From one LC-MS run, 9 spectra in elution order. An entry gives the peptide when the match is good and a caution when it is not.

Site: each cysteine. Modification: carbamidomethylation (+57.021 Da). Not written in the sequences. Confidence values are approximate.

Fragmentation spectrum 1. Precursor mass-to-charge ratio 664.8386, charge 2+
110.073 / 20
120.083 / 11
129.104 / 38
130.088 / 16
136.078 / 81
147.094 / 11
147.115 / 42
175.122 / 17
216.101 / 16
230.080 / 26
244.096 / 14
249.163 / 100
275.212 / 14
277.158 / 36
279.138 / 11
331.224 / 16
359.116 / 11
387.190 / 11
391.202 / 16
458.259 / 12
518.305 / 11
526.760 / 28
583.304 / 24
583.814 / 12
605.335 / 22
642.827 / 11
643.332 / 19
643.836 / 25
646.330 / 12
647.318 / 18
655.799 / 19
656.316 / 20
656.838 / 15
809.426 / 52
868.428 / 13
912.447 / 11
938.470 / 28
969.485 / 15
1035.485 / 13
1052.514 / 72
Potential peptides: {"YLNEGFSGGEKK": "99%"}
Chemical formula: C59H89N15O20
Calculated monoisotopic mass: 1327.6408 Da
Intensity explained: 66%
What each peak is: 147.115 y(1) +K, 275.212 y(2) +K, 518.305 y(5) +GGE, 605.335 y(6) +S, 809.426 y(8) +GF, 938.470 y(9) +E, 1052.514 y(10) +N, 526.760 y(10)++, 583.304 y(11)++ +L, 277.158 b(2) +YL, 391.202 b(3) +N, 129.104 y(1)-H2O, 130.088 y(1)-NH3, 1035.485 y(10)-NH3, 249.163 a(2), 216.101 int NE-CO, 244.096 int NE, 120.083 imm F, 136.078 imm Y

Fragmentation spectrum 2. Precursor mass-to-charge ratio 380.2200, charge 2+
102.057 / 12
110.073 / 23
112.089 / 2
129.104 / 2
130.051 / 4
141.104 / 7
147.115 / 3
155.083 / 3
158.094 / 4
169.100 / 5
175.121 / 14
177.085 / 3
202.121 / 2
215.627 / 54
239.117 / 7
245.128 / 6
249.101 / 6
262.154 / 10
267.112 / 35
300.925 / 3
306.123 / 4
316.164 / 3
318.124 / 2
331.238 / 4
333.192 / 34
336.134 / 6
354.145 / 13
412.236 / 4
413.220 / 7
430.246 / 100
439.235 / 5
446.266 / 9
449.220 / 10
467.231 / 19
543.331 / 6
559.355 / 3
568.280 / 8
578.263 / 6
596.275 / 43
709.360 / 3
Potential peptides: {"EAIDALK": "80%", "AEIDLAK": "5%"}
The evidence is split between these peptides.
What each peak is (best match): 147.115 y(1) +K, 331.238 y(3) +AL, 446.266 y(4) +D, 559.355 y(5) +I, 129.104 y(1)-H2O, 102.057 a(1)

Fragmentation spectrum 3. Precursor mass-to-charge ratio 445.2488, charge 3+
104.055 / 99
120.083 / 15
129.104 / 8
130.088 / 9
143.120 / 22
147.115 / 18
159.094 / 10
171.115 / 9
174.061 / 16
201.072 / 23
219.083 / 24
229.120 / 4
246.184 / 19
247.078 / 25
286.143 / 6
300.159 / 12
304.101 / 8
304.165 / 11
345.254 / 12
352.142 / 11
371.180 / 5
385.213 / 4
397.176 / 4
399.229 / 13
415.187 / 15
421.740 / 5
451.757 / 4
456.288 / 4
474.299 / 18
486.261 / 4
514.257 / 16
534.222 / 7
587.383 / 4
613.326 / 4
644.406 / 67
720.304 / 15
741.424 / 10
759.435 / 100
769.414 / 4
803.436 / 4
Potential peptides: {"FNAVVEEIKER": "90%"}
Chemical formula: C59H96N16O19
Calculated monoisotopic mass: 1332.7038 Da
Intensity explained: 7%
Protein match: Protein translocase subunit SecA (secA, A0A2R7ZY25)
Protein positions: 415-425
What each peak is: 304.165 y(2) +ER, 803.436 y(6), 451.757 y(7)++ +V, 514.257 b(5)-NH3, 120.083 imm F

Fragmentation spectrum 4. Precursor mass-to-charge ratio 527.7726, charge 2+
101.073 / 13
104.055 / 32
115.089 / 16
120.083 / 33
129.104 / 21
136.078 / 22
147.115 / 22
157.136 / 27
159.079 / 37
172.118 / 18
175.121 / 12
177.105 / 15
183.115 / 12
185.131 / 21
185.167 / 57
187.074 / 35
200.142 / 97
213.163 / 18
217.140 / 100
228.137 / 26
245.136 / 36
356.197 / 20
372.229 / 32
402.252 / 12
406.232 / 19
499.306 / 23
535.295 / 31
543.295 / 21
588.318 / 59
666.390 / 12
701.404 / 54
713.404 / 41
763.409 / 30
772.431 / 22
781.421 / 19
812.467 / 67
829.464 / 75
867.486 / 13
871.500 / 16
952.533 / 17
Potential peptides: {"AAMDTSFIAK": "90%"}
Chemical formula: C46H75N11O15S
Calculated monoisotopic mass: 1053.5165 Da
Intensity explained: 13%
Protein match: Zinc metalloprotease (rseP, A0A7Z8CWX3)
Protein positions: 289-298
What each peak is: 147.115 y(1) +K, 666.390 y(6), 781.421 y(7) +D, 763.409 y(7)-H2O, 115.089 a(2), 104.055 imm M, 120.083 imm F

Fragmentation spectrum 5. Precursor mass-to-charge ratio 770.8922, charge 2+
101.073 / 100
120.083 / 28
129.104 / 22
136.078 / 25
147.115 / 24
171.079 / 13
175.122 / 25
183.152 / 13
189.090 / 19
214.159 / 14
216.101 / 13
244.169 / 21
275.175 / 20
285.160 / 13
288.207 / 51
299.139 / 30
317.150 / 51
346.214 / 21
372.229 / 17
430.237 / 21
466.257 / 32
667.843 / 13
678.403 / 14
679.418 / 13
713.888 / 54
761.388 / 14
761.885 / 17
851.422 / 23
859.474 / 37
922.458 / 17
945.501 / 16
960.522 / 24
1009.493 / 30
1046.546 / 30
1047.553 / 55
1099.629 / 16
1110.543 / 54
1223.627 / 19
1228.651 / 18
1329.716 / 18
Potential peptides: {"TSTGFSTGGATVADIR": "90%"}
Chemical formula: C64H105N19O25
Calculated monoisotopic mass: 1539.7529 Da
Intensity explained: 30%
Protein match: Deoxyribose-phosphate aldolase (deoC, A0A5F0MBS3)
Protein positions: 155-170
What each peak is: 175.122 y(1) +R, 288.207 y(2) +I, 859.474 y(9), 430.237 y(9)++, 960.522 y(10) +T, 1047.553 y(11) +S, 189.090 b(2) +TS, 667.843 y(14)-H2O++, 171.079 b(2)-H2O, 761.885 precursor-H2O++, 216.101 int TGG, 120.083 imm F
Probable second peptide in the scan: TSQITSAMQM(ox)VAGAK (2+), giving 147.115 y(1), 275.175 y(3), 317.150 b(3), 346.214 y(4), 851.422 y(8), 922.458 y(9), 1009.493 y(10), 1110.543 y(11), 1223.627 y(12)

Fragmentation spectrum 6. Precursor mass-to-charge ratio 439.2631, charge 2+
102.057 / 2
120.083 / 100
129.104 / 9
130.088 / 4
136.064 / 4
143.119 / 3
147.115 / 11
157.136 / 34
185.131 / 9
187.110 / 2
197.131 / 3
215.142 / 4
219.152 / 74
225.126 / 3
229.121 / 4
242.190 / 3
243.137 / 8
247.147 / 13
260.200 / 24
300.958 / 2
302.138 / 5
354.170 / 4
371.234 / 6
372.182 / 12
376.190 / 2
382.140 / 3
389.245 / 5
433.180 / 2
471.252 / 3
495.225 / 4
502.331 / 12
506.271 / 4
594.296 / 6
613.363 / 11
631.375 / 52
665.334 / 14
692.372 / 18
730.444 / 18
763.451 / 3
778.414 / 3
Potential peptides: {"FVELELK": "99%"}
Chemical formula: C42H68N8O12
Calculated monoisotopic mass: 876.4957 Da
Intensity explained: 77%
What each peak is: 147.115 y(1) +K, 260.200 y(2) +L, 389.245 y(3) +E, 502.331 y(4) +L, 631.375 y(5) +E, 730.444 y(6) +V, 247.147 b(2) +FV, 376.190 b(3) +E, 129.104 y(1)-H2O, 130.088 y(1)-NH3, 242.190 y(2)-H2O, 371.234 y(3)-H2O, 613.363 y(5)-H2O, 219.152 a(2), 215.142 int EL-CO, 225.126 int EL-H2O, 229.121 int VE, 243.137 int EL, 354.170 int ELE-H2O, 372.182 int ELE, 471.252 int VELE, 102.057 imm E, 120.083 imm F

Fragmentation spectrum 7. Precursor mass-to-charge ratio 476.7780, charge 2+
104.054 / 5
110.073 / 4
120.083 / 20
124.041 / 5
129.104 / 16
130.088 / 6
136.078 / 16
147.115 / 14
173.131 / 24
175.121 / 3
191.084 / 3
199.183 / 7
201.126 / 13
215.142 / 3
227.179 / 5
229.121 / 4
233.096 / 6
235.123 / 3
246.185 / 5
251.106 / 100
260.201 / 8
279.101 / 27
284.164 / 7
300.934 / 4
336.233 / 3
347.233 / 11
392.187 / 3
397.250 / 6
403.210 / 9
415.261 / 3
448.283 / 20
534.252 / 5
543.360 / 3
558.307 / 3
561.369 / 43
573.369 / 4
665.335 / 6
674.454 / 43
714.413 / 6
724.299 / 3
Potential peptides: {"DYILTSLK": "99%"}
Chemical formula: C44H73N9O14
Calculated monoisotopic mass: 951.5277 Da
Intensity explained: 77%
Protein match: Ribonuclease Z (rnz, A0A2R8A0D5)
Protein positions: 98-105
What each peak is: 147.115 y(1) +K, 260.201 y(2) +L, 347.233 y(3) +S, 448.283 y(4) +T, 561.369 y(5) +L, 674.454 y(6) +I, 279.101 b(2) +DY, 392.187 b(3) +I, 129.104 y(1)-H2O, 130.088 y(1)-NH3, 543.360 y(5)-H2O, 251.106 a(2), 173.131 int SL-CO, 199.183 int IL-CO, 201.126 int SL, 215.142 int LT, 227.179 int IL, 415.261 int ILTS, 136.078 imm Y

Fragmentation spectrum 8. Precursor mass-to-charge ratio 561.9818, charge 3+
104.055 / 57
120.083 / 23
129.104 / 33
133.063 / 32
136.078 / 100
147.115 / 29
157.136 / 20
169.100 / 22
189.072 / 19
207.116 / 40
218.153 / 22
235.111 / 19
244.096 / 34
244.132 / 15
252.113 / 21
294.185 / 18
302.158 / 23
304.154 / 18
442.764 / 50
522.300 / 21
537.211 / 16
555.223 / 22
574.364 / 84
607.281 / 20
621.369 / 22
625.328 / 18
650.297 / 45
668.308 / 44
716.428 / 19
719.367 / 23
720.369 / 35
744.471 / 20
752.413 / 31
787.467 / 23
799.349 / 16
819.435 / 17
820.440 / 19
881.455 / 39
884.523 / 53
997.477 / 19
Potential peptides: {"YADKISFDGLGSVIAK": "90%"}
Chemical formula: C77H122N18O24
Calculated monoisotopic mass: 1682.8879 Da
Intensity explained: 36%
Protein match: Peptidase M28 (CKN69_08215, A0A7Z8CZ77)
Protein positions: 36-51
What each peak is: 147.115 y(1) +K, 218.153 y(2) +A, 574.364 y(6), 744.471 y(8) +GL, 235.111 b(2) +YA, 997.477 b(9), 129.104 y(1)-H2O, 752.413 y(15)-NH3++, 207.116 a(2), 244.132 int GSV, 120.083 imm F, 136.078 imm Y

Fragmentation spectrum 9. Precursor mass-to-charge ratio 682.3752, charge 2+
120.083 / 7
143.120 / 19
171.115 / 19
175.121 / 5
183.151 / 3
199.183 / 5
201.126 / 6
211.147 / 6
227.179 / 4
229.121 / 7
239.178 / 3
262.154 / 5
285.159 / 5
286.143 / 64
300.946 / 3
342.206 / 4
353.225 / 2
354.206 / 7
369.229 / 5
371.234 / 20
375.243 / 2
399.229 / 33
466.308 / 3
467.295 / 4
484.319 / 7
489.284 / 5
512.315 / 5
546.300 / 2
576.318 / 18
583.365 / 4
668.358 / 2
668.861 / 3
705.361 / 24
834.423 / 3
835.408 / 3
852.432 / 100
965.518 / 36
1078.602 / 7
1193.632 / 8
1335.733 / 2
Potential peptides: {"GLDLIFESNLSR": "99%"}
Chemical formula: C60H98N16O20
Calculated monoisotopic mass: 1362.7143 Da
Intensity explained: 89%
What each peak is: 175.121 y(1) +R, 262.154 y(2) +S, 375.243 y(3) +L, 489.284 y(4) +N, 576.318 y(5) +S, 705.361 y(6) +E, 852.432 y(7) +F, 965.518 y(8) +I, 1078.602 y(9) +L, 1193.632 y(10) +D, 171.115 b(2) +GL, 286.143 b(3) +D, 399.229 b(4) +L, 512.315 b(5) +I, 834.423 y(7)-H2O, 835.408 y(7)-NH3, 143.120 a(2), 371.234 a(4), 484.319 a(5), 199.183 int LI-CO, 201.126 int LS, 227.179 int LI, 229.121 int LD, 342.206 int LDL, 120.083 imm F

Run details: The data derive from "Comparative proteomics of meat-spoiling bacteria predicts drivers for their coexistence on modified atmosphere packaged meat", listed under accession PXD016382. Conditions of this sample: material: bacterial cells; medium: meat simulation medium; time: exponential growth phase. Digestion enzyme: trypsin. The measurements used Q Exactive HF-X as the mass spectrometer and HCD for fragmentation.